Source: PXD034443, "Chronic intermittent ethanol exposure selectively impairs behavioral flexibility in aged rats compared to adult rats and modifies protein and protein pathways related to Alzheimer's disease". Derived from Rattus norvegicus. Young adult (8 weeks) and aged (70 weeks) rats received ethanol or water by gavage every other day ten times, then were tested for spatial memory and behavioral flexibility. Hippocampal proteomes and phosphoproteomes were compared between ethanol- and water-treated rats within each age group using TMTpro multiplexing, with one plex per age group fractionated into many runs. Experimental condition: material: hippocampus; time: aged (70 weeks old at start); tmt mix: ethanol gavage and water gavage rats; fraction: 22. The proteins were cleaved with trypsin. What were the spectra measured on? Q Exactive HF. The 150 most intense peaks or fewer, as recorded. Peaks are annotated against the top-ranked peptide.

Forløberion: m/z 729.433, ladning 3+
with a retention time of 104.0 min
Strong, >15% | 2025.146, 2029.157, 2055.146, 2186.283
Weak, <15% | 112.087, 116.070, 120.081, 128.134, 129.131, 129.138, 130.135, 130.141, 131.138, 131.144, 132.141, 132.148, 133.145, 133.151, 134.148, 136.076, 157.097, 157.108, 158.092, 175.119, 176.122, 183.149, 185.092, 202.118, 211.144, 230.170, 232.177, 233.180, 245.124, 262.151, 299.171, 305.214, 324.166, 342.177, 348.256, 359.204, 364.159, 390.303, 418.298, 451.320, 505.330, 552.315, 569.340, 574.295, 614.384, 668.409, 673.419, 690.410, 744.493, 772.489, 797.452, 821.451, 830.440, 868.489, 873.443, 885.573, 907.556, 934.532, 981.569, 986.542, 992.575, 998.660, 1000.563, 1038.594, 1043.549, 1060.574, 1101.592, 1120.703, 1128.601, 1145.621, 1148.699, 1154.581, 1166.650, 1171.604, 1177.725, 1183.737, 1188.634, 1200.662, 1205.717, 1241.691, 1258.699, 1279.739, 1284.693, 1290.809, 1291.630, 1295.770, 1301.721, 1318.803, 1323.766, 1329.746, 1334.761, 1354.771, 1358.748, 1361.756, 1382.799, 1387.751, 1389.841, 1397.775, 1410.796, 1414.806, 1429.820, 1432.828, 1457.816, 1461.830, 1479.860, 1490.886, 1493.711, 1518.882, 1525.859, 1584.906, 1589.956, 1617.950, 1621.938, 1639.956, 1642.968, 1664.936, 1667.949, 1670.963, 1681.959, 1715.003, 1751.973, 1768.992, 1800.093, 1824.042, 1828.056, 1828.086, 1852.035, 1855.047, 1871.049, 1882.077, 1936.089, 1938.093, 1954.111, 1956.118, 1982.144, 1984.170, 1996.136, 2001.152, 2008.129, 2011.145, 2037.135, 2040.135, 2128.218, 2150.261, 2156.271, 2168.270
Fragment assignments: nothing assigned
Proposed peptides: no peptide assigned
Precursor neutral mass: 2185.277 Da